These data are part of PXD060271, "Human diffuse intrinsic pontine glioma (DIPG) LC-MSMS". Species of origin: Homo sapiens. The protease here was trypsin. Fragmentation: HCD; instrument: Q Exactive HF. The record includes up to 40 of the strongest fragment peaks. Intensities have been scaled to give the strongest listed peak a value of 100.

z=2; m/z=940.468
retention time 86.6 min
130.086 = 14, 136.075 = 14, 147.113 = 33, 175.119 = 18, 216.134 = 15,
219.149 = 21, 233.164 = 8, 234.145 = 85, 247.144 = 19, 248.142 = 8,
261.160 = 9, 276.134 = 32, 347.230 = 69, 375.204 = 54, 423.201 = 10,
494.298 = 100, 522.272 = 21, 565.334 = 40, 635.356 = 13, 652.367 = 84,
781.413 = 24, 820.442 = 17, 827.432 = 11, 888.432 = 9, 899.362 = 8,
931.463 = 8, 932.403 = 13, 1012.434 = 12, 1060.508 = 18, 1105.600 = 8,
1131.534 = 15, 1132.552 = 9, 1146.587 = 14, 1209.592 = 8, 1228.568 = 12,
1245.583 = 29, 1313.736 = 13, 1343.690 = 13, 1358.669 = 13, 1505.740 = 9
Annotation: [(147.11, "y1"), (234.15, "y2"), (347.23, "y3"), (494.30, "y4"), (565.33, "y5"), (652.37, "y6"), (781.41, "y7"), (932.40, "y8"), (1060.51, "y9"), (1131.53, "y10"), (1245.58, "y11"), (1358.67, "y12"), (1505.74, "y13"), (247.14, "b2"), (375.20, "b3"), (522.27, "b4"), (635.36, "b5"), (820.44, "b7"), (1228.57, "b10"), (130.09, "y1-17"), (216.13, "y2-18"), (219.15, "a2"), (931.46, "precursor-18^2"), (233.16, "FL-28 internal"), (248.14, "FQ-28 internal"), (261.16, "FL internal"), (276.13, "FQ internal"), (423.20, "FQF internal")]
Possible peptides:
#1 VFQFLNAKC(+47.98)ESAFLSK, 0.90
Modifications: trioxidation on C9
Monoisotopic mass: 1878.9186 Da
Matched intensity: 85%
Protein: Large ribosomal subunit protein eL24 (RPL24, P83731)
Protein positions: 28-43
Taxon: Homo sapiens